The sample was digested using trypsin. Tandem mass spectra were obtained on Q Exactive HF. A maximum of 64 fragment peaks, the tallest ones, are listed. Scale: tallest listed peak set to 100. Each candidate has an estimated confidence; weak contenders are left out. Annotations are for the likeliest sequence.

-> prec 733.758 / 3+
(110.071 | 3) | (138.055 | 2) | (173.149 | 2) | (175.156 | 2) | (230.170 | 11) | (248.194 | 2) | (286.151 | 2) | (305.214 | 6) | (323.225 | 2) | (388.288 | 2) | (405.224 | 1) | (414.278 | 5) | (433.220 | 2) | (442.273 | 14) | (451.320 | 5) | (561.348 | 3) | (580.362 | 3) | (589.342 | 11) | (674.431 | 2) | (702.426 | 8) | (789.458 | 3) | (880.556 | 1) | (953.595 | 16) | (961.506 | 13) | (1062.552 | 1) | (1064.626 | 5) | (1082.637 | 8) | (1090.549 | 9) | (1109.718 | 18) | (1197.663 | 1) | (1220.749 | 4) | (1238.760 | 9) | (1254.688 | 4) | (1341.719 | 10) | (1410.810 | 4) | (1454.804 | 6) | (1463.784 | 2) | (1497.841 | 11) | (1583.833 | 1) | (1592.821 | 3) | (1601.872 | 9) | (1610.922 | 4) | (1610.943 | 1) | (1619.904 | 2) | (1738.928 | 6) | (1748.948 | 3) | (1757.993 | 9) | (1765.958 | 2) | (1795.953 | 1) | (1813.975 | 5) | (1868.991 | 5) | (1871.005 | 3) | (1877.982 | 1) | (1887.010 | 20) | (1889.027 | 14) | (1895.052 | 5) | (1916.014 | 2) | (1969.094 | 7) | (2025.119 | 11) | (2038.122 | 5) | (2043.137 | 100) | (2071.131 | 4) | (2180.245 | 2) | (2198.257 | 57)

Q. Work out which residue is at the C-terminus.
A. Lysine, written K.

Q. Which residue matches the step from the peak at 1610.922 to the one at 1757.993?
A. Spacing 147.071 -> phenylalanine (F), residue mass 147.068.

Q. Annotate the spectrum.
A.
y4 1109.718
b1 442.273
b6 961.506
b2 589.342
y8 1497.841
y10 1757.993
b7 1090.549
y5 1238.760
b3 702.426
tag ion 305.214
y1 451.320
a1 414.278
y9 1610.922
y7 1410.810
y5-H2O 1220.749
H immonium 110.071
b10 1748.948
a2 561.348
y2 580.362
b4 789.458
a3 674.431
b9 1619.904
a7 1062.552

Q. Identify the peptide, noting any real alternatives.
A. (+304.21)-HFISGDEPK(+304.21)EK(+304.21) - high

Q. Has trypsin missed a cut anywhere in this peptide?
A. Number missed: 1, directly after K9.

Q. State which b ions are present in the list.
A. b1, b2, b3, b4, b6, b7, b9 and b10.

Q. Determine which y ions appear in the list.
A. y1, y2, y4, y5, y7, y8, y9 and y10.

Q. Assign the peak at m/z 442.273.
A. For m/z 442.273, the assignment is b1: the first residue (H), charge 1+.